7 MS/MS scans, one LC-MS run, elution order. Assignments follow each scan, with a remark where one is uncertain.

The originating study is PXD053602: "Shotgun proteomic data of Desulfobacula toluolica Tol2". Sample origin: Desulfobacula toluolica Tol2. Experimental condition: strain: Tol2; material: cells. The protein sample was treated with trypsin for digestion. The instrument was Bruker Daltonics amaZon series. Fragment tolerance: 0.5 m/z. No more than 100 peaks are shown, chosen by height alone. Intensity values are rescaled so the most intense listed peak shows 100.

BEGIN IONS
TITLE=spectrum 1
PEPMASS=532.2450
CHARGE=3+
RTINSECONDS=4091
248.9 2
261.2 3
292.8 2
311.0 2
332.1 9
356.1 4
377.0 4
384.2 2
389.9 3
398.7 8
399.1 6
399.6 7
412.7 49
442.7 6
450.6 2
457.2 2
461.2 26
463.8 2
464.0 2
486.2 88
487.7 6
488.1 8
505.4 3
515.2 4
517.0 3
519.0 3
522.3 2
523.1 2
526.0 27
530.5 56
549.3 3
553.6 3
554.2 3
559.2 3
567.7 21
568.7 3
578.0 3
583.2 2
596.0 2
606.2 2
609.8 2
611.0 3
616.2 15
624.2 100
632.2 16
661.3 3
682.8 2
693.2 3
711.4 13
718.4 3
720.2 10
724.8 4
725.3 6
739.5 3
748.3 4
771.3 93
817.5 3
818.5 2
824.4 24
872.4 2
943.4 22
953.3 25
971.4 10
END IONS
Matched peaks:
mz,ion
824.4,y7
412.7,y7^2
554.2,y9^2
488.1,b5
771.3,b7
720.2,y6-NH3
356.1,b4-H2O
Possible peptides:
* SAQSNPWSESNFLK (confidence 40%)
Measured neutral mass: 1593.713 Da

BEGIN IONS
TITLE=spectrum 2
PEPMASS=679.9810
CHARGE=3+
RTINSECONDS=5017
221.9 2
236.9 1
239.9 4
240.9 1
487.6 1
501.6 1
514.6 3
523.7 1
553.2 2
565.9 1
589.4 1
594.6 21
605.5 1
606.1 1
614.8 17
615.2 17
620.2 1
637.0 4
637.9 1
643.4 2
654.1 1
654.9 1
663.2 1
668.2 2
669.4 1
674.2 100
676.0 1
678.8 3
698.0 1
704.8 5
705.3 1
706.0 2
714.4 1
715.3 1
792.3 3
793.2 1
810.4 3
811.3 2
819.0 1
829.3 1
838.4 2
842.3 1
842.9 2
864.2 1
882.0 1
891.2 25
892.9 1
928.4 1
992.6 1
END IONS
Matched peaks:
mz,ion
614.8,y10^2
891.2,y16^2
594.6,y16^3
637.0,y17^3
810.4,b8
792.3,b8-H2O
514.6,b10-H2O^2
674.2,precursor-H2O^3
793.2,b8-H2O M+1
811.3,b8 M+1
Possible peptides:
* EKPPGSVDVHYDSTGFFR (confidence 90%)
Modified residues: none; Measured neutral mass: 2036.921 Da

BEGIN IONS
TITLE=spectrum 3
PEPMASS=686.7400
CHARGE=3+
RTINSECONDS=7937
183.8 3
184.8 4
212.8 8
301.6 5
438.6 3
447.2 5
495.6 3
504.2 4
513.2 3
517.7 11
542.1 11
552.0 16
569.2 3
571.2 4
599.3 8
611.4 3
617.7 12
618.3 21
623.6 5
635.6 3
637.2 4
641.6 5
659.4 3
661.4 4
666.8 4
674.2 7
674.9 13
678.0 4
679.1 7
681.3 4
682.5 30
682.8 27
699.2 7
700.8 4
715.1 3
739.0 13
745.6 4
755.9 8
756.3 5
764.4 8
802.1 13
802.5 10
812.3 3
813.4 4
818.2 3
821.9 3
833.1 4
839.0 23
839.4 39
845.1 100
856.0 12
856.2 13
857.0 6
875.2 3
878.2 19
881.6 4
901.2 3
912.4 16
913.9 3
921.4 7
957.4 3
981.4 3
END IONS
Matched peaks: -
Possible peptides: unassigned
Measured neutral mass: 2057.198 Da

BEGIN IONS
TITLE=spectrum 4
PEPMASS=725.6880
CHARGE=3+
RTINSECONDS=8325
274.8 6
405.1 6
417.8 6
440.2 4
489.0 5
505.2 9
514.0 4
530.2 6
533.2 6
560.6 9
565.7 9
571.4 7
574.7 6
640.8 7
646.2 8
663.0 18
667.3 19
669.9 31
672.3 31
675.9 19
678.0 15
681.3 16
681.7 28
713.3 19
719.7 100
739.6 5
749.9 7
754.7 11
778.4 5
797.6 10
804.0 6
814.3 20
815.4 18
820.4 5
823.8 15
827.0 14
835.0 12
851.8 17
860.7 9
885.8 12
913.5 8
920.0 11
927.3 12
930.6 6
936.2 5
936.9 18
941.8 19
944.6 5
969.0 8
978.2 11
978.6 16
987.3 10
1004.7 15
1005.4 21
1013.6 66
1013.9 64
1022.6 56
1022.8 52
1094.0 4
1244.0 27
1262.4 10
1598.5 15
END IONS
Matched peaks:
mz,ion
530.2,y5
667.3,y6
814.3,y7
913.5,y8
885.8,y16^2
941.8,y17^2
574.7,b10^2
1262.4,b11
681.7,b12^2
754.7,b13^2
823.8,b14^2
936.9,b16^2
987.3,b17^2
1022.6,b18^2
672.3,b12-H2O^2
978.2,b17-H2O^2
1013.6,b18-H2O^2
778.4,a7
565.7,b10-H2O^2 or y15-H2O^3
719.7,precursor-H2O^3
Possible peptides:
* EYLGDDLKDVNVFHPETAL (confidence 99%)
Modified residues: none; Measured neutral mass: 2174.042 Da

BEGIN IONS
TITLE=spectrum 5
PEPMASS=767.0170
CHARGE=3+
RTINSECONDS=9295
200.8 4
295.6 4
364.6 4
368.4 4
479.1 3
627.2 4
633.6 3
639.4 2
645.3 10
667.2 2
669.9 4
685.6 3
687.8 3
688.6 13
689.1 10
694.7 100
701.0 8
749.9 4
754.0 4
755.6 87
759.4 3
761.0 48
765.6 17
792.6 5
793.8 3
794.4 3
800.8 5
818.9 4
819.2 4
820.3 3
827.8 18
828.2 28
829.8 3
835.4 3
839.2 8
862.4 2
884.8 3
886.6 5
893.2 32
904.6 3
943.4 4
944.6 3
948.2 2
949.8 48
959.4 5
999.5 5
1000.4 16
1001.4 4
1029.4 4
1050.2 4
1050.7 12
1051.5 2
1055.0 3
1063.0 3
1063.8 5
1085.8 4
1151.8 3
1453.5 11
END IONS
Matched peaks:
mz,ion
835.4,y6
669.9,y11^2
1453.5,y12
827.8,y14^2
893.2,y15^2
949.8,y16^2
999.5,y17^2
1050.2,y18^2
645.3,b6
759.4,b7
627.2,b6-H2O
943.4,b9-H2O
694.7,y18-H2O^3 or y18-NH3^3
761.0,precursor-H2O^3
944.6,b9-H2O M+1
Possible peptides:
* LSTVLMNSDAGFDLWHAYMK (confidence 98%)
Modified residues: none; Measured neutral mass: 2298.029 Da

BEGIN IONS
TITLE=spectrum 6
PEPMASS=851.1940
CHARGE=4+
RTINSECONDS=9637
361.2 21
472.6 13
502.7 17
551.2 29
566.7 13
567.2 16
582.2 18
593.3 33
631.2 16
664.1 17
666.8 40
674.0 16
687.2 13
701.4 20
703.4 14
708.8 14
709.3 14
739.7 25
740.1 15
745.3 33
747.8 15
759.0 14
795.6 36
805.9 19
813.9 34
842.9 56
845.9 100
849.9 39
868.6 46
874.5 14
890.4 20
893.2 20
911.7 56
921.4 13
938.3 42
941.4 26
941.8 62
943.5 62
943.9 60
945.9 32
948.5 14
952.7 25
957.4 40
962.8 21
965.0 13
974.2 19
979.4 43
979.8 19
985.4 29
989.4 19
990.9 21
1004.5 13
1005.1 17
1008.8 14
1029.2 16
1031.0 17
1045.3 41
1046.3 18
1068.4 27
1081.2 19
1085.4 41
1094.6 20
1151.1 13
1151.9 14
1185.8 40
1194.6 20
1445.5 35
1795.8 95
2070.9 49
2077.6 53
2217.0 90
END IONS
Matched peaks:
mz,ion
1004.5,y9
502.7,y9^2
551.2,y10^2
664.1,y12^2
813.9,y14^2
566.7,y15^3
943.5,y17^2
2217.0,y20
739.7,y20^3
1194.6,y22^2
868.6,y24^3
941.4,y26^3
979.8,y27^3
1045.3,y29^3
1185.8,b11
593.3,b11^2
666.8,b12^2
1445.5,b13
759.0,b14^2
957.4,b18^2
1151.1,b21^2
745.3,y13^2 or y7-NH3
948.5,b18-NH3^2 or b18-H2O^2
Possible peptides:
* LRPVDFATDGIFLAGMAHYPKPIEESISQAK (confidence 99%)
Modified residues: none; Measured neutral mass: 3400.747 Da

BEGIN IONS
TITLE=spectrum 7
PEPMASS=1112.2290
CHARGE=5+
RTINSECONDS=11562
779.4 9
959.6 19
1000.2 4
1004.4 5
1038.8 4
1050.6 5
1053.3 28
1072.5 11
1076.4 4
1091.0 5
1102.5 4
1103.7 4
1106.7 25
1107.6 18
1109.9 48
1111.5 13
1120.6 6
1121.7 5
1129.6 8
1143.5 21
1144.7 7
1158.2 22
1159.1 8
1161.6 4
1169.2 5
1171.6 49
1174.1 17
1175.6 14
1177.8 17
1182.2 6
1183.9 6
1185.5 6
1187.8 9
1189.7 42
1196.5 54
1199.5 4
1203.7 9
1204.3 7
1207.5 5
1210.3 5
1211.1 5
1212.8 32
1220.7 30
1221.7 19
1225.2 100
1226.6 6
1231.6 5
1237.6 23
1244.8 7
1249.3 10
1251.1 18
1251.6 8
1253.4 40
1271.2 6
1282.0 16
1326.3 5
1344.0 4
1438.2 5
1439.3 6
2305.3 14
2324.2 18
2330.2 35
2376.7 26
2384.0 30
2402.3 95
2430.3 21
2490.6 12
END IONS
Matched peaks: -
Possible peptides: unidentified
Measured neutral mass: 5556.109 Da